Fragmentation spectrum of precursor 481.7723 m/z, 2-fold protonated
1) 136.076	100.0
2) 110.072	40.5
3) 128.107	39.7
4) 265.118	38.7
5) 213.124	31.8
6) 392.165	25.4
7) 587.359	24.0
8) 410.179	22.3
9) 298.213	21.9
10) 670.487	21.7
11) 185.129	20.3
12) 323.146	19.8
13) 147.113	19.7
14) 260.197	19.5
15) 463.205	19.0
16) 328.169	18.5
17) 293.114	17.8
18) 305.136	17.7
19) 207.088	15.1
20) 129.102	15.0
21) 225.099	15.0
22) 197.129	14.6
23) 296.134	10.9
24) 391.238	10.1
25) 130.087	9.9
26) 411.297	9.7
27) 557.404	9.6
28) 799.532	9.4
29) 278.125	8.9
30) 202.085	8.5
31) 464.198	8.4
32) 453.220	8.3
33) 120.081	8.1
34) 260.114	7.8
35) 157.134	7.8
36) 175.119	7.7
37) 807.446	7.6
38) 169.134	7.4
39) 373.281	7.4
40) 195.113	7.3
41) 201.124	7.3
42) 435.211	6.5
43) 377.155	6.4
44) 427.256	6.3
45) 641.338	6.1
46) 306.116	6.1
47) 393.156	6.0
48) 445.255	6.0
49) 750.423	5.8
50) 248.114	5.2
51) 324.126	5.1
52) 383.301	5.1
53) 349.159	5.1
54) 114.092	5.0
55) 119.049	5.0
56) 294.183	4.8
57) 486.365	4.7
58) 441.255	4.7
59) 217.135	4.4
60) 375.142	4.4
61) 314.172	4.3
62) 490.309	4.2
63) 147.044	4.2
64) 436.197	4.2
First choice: (ac)-IGYPVMIK
Certainty: 85%
PTMs: acetylation on the N-terminus | Molecular formula: C46H75N9O11S | Monoisotopic mass: 961.5307 Da | Error: -0.7 ppm | Matched intensity: 40% | Cleavages seen: 7 of 7 | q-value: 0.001 | Stretches of unproven order: none
Matched peaks: {"a1": 128.107, "y1-H2O": 129.102, "y1-NH3": 130.087, "Y immonium": 136.076, "y1": 147.113, "a2": 185.129, "b2-H2O": 195.113, "b2": 213.124, "y2": 260.197, "y5 2+": 294.183, "internal PVM": 328.169, "y3": 391.238, "internal PVMI": 441.255, "y4": 490.309, "y5": 587.359, "y6": 750.423, "y7": 807.446}

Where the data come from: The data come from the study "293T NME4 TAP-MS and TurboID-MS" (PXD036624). Source organism: Homo sapiens. Recorded for this sample: strain: HEK293T; material: cells; treatment: bait: NME4. Protease: trypsin. These are HCD spectra acquired on Q Exactive HF.